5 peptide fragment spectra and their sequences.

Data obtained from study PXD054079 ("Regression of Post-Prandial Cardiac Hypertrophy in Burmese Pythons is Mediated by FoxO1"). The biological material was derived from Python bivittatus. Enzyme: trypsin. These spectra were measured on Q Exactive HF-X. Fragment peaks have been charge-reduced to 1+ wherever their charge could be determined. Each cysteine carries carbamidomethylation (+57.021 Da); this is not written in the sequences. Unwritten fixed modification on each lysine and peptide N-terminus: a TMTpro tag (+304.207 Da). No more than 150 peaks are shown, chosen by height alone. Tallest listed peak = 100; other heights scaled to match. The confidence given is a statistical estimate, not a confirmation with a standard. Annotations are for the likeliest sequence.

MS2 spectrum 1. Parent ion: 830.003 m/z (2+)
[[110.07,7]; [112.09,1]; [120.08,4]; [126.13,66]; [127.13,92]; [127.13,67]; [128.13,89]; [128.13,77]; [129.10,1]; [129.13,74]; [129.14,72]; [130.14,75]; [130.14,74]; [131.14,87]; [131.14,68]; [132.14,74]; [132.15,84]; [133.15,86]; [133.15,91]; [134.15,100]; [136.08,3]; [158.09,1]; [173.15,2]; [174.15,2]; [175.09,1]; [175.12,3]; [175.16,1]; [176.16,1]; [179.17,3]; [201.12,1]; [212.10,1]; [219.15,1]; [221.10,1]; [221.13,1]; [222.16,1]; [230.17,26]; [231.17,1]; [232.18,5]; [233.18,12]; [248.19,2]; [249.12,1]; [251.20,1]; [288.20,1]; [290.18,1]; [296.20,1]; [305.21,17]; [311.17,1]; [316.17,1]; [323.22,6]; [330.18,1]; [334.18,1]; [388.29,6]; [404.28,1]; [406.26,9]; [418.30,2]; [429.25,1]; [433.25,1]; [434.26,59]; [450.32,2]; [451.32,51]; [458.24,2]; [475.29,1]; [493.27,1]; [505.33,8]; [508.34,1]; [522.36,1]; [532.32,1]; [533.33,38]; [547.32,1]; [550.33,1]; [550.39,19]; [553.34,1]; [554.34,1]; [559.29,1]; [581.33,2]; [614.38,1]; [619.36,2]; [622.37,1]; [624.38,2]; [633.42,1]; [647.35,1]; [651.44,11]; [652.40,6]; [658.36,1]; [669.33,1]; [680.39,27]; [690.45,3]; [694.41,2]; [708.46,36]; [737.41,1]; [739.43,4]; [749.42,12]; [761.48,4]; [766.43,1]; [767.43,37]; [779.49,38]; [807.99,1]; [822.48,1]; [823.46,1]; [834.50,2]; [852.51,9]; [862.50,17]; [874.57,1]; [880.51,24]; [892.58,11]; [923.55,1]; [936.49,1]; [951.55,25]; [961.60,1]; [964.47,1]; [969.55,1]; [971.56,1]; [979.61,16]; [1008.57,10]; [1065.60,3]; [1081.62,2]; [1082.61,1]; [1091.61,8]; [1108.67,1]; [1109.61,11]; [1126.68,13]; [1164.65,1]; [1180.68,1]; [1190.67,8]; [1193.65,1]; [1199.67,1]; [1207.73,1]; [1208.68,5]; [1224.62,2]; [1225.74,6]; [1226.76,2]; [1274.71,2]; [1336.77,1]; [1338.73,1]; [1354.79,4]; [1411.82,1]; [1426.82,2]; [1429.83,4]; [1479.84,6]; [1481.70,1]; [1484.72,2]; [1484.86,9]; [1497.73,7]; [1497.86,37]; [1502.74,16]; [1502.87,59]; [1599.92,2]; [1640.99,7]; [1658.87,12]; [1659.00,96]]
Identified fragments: 120.08 imm F, 126.13 tag reporter, 127.13 tag reporter, 127.13 tag reporter, 128.13 tag reporter, 128.13 tag reporter, 129.13 tag reporter, 129.14 tag reporter, 130.14 tag reporter, 130.14 tag reporter, 131.14 tag reporter, 131.14 tag reporter, 132.14 tag reporter, 132.15 tag reporter, 133.15 tag reporter, 133.15 tag reporter, 134.15 tag reporter, 201.12 int SI, 305.21 tag ion, 316.17 int VFS-H2O, 334.18 int VFS, 406.26 a1, 434.26 b1, 451.32 y1, 505.33 a2, 533.33 b2, 550.39 y2, 633.42 y3-H2O, 651.44 y3, 652.40 a3, 680.39 b3, 690.45 y4-H2O, 708.46 y4, 739.43 a4, 749.42 b4-H2O, 761.48 y5-H2O, 767.43 b4, 779.49 y5, 852.51 a5, 862.50 b5-H2O, 874.57 y6-H2O, 880.51 b5, 892.58 y6, 923.55 a6, 951.55 b6, 961.60 y7-H2O, 979.61 y7, 1008.57 b7, 1081.62 a8, 1091.61 b8-H2O, 1108.67 y8-H2O, 1109.61 b8, 1126.68 y8, 1180.68 a9, 1190.67 b9-H2O, 1207.73 y9-H2O, 1208.68 b9, 1225.74 y9, 1659.00 p
Call: EVFSIAGTVK - 0.99
Protein: Myelin expression factor 2 isoform X1 (MYEF2, A0A9F5J785)
Position in protein: 141-150
Measured neutral mass: 1657.991 Da

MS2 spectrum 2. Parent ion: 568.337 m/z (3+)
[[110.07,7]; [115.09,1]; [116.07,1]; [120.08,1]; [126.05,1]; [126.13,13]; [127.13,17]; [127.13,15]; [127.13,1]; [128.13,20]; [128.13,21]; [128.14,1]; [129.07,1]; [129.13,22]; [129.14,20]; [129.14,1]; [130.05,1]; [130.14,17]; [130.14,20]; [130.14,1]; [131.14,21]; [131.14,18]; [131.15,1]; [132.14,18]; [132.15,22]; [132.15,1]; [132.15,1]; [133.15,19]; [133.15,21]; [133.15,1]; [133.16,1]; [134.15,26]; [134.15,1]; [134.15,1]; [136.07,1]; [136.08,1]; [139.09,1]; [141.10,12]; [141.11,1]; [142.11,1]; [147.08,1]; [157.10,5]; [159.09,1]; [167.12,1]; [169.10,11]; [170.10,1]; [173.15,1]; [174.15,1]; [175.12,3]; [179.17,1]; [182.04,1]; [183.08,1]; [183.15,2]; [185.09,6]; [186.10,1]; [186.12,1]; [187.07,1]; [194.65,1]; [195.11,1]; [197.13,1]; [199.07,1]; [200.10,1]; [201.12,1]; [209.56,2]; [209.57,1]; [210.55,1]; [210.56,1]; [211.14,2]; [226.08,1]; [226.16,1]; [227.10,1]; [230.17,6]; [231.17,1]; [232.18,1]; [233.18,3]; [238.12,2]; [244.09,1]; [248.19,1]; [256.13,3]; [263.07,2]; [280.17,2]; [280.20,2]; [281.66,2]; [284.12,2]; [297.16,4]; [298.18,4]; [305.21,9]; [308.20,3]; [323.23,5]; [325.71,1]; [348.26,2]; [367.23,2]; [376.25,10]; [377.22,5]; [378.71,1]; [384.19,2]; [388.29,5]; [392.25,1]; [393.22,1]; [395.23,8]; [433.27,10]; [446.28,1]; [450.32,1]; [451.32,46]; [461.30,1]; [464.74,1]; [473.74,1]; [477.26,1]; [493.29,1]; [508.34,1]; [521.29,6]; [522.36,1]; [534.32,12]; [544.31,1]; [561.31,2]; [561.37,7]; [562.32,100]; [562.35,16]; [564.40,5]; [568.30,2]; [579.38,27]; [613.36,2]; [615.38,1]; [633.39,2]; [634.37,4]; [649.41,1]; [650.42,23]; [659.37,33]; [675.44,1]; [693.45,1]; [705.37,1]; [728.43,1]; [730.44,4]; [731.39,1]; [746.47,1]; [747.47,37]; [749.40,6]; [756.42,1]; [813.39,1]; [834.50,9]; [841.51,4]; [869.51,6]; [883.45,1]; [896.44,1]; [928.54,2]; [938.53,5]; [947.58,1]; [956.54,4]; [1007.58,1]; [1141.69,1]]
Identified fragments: 126.13 tag reporter, 127.13 tag reporter, 127.13 tag reporter, 127.13 tag reporter, 128.13 tag reporter, 128.13 tag reporter, 128.14 tag reporter, 129.13 tag reporter, 129.14 tag reporter, 129.14 tag reporter, 130.14 tag reporter, 130.14 tag reporter, 130.14 tag reporter, 131.14 tag reporter, 131.14 tag reporter, 131.15 tag reporter, 132.14 tag reporter, 132.15 tag reporter, 132.15 tag reporter, 132.15 tag reporter, 133.15 tag reporter, 133.15 tag reporter, 133.15 tag reporter, 133.16 tag reporter, 134.15 tag reporter, 134.15 tag reporter, 134.15 tag reporter, 141.10 int PA-CO, 142.11 int PA-CO M+1, 157.10 int SP-CO, 167.12 int PP-CO, 169.10 int PA, 170.10 int PA M+1, 183.15 int PL-CO, 185.09 int SP, 186.10 int SP M+1, 187.07 int GE, 195.11 int PP, 200.10 int AQ, 201.12 int LS, 211.14 int PL, 226.16 y1 2+, 227.10 int EP, 238.12 int SPA-H2O, 256.13 int SPA, 280.17 int PLS-H2O, 284.12 int GEP, 297.16 int PAQ, 298.18 int PLS, 305.21 tag ion, 308.20 int PPL, 325.71 y3 2+, 348.26 a1, 376.25 b1, 384.19 int SPAQ, 395.23 int PPLS, 433.27 b2, 451.32 y1, 534.32 a3, 544.31 b3-H2O, 561.37 y2-H2O, 562.32 b3, 562.35 y2-NH3, 579.38 y2, 633.39 y3-NH3, 650.42 y3, 659.37 b4, 728.43 a5, 730.44 y4-NH3, 747.47 y4, 756.42 b5, 834.50 y5, 841.51 a6, 869.51 b6, 928.54 a7, 938.53 b7-H2O, 947.58 y6, 956.54 b7, 1141.69 y8
Call: AGEPPLSPAQK - 0.99
Protein: Microtubule-associated protein (MAP4, A0A9F5IVT9)
Position in protein: 489-499
Measured neutral mass: 1701.989 Da

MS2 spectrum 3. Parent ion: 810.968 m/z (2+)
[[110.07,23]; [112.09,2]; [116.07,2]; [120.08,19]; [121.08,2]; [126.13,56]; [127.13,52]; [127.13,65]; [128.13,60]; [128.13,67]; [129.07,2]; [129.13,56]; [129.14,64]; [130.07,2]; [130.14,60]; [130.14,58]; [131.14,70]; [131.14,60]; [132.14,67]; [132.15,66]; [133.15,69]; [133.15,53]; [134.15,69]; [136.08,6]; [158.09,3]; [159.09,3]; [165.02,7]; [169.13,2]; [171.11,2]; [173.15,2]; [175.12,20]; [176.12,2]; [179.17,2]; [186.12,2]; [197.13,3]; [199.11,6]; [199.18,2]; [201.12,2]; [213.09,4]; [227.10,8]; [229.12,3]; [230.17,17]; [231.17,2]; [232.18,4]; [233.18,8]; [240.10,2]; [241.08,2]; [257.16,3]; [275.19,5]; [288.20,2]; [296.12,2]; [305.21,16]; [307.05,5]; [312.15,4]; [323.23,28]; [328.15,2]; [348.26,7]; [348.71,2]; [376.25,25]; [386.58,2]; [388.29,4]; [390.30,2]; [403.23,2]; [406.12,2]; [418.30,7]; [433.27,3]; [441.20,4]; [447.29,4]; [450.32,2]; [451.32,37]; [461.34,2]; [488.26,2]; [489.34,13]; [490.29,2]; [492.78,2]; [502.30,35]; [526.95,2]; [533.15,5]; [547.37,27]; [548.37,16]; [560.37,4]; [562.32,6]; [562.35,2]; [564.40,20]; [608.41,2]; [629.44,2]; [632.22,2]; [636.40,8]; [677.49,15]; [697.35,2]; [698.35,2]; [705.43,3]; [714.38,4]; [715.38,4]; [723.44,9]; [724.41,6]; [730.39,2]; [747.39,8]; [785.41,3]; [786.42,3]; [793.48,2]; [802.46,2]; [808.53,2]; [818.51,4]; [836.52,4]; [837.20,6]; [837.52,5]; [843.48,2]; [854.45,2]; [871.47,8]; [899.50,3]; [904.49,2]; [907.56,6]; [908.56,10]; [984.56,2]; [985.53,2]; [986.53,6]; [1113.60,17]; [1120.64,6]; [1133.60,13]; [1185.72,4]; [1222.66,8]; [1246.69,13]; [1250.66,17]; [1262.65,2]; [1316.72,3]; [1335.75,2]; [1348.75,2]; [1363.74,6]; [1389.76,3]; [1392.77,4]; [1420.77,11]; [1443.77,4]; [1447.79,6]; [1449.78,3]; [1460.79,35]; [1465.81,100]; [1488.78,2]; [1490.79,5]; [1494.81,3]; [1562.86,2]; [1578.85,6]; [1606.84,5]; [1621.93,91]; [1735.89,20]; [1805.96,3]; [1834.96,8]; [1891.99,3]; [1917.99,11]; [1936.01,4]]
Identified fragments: 112.09 imm R-NH3, 120.08 imm F, 121.08 imm F M+1, 126.13 tag reporter, 127.13 tag reporter, 127.13 tag reporter, 128.13 tag reporter, 128.13 tag reporter, 129.13 tag reporter, 129.14 tag reporter, 130.14 tag reporter, 130.14 tag reporter, 131.14 tag reporter, 131.14 tag reporter, 132.14 tag reporter, 132.15 tag reporter, 133.15 tag reporter, 133.15 tag reporter, 134.15 tag reporter, 158.09 y1-NH3, 175.12 y1, 176.12 y1 M+1, 257.16 y2-NH3, 305.21 tag ion, 348.26 a1, 376.25 b1, 403.23 y3, 461.34 a2, 489.34 b2, 502.30 y4, 608.41 a3, 636.40 b3, 697.35 y6-NH3, 705.43 b4-H2O, 714.38 y6, 723.44 b4, 785.41 y7, 808.53 a5, 818.51 b5-H2O, 836.52 b5, 907.56 b6, 985.53 y9
Call: ALFSLAPDVEVR - 0.99
Protein: GTP-binding protein 8 (GTPBP8, A0A9F5MRG5)
Position in protein: 133-144
Measured neutral mass: 1619.921 Da

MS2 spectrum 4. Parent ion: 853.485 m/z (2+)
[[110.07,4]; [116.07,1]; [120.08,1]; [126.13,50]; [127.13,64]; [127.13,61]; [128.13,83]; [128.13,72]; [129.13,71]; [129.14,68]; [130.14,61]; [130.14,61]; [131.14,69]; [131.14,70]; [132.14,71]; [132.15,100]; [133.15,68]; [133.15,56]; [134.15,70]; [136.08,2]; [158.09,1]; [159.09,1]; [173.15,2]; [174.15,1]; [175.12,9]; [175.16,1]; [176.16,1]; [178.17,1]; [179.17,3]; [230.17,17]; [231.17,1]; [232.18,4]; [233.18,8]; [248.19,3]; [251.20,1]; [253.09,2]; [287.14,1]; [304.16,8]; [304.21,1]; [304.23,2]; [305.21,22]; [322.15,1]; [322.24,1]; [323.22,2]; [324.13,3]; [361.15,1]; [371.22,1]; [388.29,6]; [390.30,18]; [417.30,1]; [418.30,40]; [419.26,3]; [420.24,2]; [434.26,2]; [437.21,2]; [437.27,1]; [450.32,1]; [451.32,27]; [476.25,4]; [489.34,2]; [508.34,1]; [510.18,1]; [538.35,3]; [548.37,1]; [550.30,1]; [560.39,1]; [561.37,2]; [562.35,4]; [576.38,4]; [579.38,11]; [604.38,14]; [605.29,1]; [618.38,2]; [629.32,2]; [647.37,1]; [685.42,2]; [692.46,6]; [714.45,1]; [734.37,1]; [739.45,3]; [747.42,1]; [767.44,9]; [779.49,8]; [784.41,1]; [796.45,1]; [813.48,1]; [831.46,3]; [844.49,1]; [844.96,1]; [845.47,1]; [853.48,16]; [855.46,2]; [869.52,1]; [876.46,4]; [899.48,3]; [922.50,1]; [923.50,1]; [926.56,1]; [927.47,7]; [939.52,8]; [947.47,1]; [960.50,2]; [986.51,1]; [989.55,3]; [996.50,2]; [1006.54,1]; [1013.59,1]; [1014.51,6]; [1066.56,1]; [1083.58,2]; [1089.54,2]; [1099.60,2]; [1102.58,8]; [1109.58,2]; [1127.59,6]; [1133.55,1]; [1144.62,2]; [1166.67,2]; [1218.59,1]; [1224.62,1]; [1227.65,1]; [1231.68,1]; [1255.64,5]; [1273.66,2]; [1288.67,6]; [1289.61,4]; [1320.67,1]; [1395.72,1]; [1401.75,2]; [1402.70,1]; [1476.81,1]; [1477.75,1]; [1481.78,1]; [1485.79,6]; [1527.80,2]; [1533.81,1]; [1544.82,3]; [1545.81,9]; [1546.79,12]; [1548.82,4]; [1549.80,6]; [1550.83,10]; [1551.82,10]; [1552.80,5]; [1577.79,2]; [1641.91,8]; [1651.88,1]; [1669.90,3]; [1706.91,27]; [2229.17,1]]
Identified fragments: 126.13 tag reporter, 127.13 tag reporter, 127.13 tag reporter, 128.13 tag reporter, 128.13 tag reporter, 129.13 tag reporter, 129.14 tag reporter, 130.14 tag reporter, 130.14 tag reporter, 131.14 tag reporter, 131.14 tag reporter, 132.14 tag reporter, 132.15 tag reporter, 133.15 tag reporter, 133.15 tag reporter, 134.15 tag reporter, 136.08 imm Y, 159.09 imm W, 305.21 tag ion, 361.15 int CSL, 390.30 a1, 418.30 b1, 451.32 y1, 510.18 int WYC, 561.37 y2-H2O, 562.35 y2-NH3, 576.38 a2, 579.38 y2, 604.38 b2, 692.46 y3, 739.45 a3, 767.44 b3, 779.49 y4, 844.49 p-H2O 2+, 853.48 p 2+, 899.48 a4, 922.50 y5-NH3, 927.47 b4, 939.52 y5, 986.51 a5, 996.50 b5-H2O, 1014.51 b5, 1099.60 a6, 1102.58 y6, 1109.58 b6-H2O, 1127.59 b6, 1227.65 a7, 1255.64 b7, 1288.67 y7
Call: LWYCSLQK - 0.99
Protein: Prolyl endopeptidase (PREP, A0A9F2NVU7)
Position in protein: 261-268
Measured neutral mass: 1704.955 Da

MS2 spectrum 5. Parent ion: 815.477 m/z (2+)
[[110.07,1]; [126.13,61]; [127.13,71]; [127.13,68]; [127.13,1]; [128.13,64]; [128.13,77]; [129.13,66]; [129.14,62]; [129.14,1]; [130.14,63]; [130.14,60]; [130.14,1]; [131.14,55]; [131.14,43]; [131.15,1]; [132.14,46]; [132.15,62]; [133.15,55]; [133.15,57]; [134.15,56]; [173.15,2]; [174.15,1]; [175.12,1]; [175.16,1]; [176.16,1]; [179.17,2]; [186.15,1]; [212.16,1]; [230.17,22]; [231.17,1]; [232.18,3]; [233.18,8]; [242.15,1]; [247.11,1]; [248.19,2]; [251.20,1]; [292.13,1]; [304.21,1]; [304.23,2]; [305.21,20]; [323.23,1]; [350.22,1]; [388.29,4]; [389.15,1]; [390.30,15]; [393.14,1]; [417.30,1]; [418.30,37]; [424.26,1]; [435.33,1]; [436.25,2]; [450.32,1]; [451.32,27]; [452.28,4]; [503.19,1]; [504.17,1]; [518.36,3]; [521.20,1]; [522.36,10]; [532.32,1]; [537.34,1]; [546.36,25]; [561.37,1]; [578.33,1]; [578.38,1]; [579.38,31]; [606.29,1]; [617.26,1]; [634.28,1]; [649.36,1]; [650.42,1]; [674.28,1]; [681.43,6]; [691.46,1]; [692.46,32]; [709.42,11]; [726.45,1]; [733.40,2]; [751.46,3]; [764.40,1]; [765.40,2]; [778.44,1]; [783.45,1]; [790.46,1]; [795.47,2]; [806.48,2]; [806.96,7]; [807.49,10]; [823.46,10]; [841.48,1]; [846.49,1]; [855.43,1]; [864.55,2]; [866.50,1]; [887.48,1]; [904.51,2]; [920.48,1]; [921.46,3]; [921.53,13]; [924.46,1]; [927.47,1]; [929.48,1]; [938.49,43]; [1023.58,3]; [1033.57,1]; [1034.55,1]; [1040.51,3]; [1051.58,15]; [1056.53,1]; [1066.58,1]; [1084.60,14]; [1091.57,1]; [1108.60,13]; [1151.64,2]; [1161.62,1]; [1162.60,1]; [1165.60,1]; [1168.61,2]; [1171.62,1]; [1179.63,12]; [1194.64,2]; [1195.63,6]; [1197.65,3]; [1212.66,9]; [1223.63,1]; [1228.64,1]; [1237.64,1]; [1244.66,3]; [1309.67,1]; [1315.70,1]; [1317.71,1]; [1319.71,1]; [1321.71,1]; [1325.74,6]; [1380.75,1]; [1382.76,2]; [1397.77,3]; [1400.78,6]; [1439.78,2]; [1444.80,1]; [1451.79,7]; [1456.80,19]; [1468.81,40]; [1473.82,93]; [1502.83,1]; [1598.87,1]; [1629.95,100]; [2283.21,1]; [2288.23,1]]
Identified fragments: 126.13 tag reporter, 127.13 tag reporter, 127.13 tag reporter, 127.13 tag reporter, 128.13 tag reporter, 128.13 tag reporter, 129.13 tag reporter, 129.14 tag reporter, 129.14 tag reporter, 130.14 tag reporter, 130.14 tag reporter, 130.14 tag reporter, 131.14 tag reporter, 131.14 tag reporter, 131.15 tag reporter, 132.14 tag reporter, 132.15 tag reporter, 133.15 tag reporter, 133.15 tag reporter, 134.15 tag reporter, 242.15 int LGA, 292.13 int QY, 305.21 tag ion, 390.30 a1, 393.14 int YND, 418.30 b1, 451.32 y1, 518.36 a2, 521.20 int QYND, 522.36 y2, 546.36 b2, 561.37 y3-H2O, 579.38 y3, 681.43 a3, 692.46 y4, 709.42 b3, 790.46 y5-NH3, 795.47 a4, 806.48 p-H2O 2+, 806.96 p-NH3 2+, 807.49 y5, 823.46 b4, 904.51 y6-NH3, 920.48 b5-H2O, 921.46 b5-NH3, 921.53 y6, 938.49 b5, 1023.58 a6, 1033.57 b6-H2O, 1034.55 b6-NH3, 1051.58 b6, 1066.58 y7-H2O, 1084.60 y7, 1091.57 b7-NH3, 1108.60 b7, 1151.64 a8, 1161.62 b8-H2O, 1162.60 b8-NH3, 1179.63 b8, 1194.64 y8-H2O, 1195.63 y8-NH3, 1212.66 y8, 1629.95 p
Call: LQYNDLGAK - 0.99
Protein: Dystrophin-like (LOC103062955, A0A9F5MVI1)
Position in protein: 1428-1436
Measured neutral mass: 1628.939 Da